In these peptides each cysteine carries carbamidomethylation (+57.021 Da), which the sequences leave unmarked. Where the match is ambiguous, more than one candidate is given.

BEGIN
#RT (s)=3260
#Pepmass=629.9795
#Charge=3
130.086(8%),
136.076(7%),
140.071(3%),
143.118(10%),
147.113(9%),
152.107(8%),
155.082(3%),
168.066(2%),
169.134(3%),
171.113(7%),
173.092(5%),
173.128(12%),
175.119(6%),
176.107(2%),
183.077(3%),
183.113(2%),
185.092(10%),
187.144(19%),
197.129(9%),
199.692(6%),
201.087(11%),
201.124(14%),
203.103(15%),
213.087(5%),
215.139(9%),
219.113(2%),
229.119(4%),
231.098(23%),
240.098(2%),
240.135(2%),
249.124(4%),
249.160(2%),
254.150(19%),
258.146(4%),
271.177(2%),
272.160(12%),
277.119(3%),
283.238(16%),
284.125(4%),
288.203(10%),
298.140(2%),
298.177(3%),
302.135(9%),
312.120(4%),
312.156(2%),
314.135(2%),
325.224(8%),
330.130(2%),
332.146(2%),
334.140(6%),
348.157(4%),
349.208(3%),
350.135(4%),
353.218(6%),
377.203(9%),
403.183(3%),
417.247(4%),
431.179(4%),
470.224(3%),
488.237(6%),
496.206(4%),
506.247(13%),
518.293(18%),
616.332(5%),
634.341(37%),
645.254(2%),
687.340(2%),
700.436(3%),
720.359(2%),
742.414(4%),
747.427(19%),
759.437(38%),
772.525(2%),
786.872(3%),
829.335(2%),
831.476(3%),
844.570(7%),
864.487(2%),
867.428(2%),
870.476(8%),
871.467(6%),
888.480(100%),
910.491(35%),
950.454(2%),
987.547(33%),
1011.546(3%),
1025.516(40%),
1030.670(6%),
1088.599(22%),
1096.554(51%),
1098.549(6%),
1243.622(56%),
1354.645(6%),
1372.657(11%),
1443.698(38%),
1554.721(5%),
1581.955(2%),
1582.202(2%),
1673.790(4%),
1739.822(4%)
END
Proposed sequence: LTTEAEFADYIKETEK
Confidence: almost certain
Modified residues: none
Elemental formula: C84H130N18O31
Theoretical neutral mass: 1886.9149 Da
Explained intensity: 54%
Bonds covered: 13 of 15
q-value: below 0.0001
Protein match: Basic membrane protein (tpn39b, A0A0B7GTT8)
Residues: 107-122
Precursor neutral mass: 1886.917 Da
Peak identities:
130.086 y1-NH3
136.076 imm. Y
147.113 y1
173.092 internal EA-CO
183.077 internal EA-H2O
185.092 internal TT-H2O
187.144 a2
197.129 b2-H2O
201.087 internal EA
203.103 internal TT
213.087 internal TE-H2O
215.139 b2
219.113 internal FA
231.098 internal TE
249.124 internal EF-CO
258.146 y2-H2O
277.119 internal EF
284.125 internal TEA-H2O
298.177 b3-H2O
302.135 internal TEA
312.120 internal EAE-H2O
314.135 internal TTE-H2O
330.130 internal EAE
332.146 internal TTE
334.140 internal FAD
348.157 internal AEF
350.135 internal ADY
377.203 y3
403.183 internal TTEA
431.179 internal TEAE
488.237 y4-H2O
506.247 y4
616.332 y5-H2O
634.341 y5
747.427 y6
786.872 y13 2+
910.491 y7
1025.516 y8
1096.554 y9
1243.622 y10
1354.645 y11-H2O
1372.657 y11
1443.698 y12
1554.721 y13-H2O
1673.790 y14

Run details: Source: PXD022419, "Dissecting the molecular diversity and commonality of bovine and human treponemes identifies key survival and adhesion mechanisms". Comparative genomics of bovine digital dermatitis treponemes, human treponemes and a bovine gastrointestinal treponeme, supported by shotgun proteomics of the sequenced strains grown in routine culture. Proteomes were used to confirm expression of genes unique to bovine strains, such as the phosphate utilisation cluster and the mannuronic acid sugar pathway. Sample details: organism: Treponema phagedenis; material: cell pellet. Proteins were digested with trypsin. The data come from Q Exactive.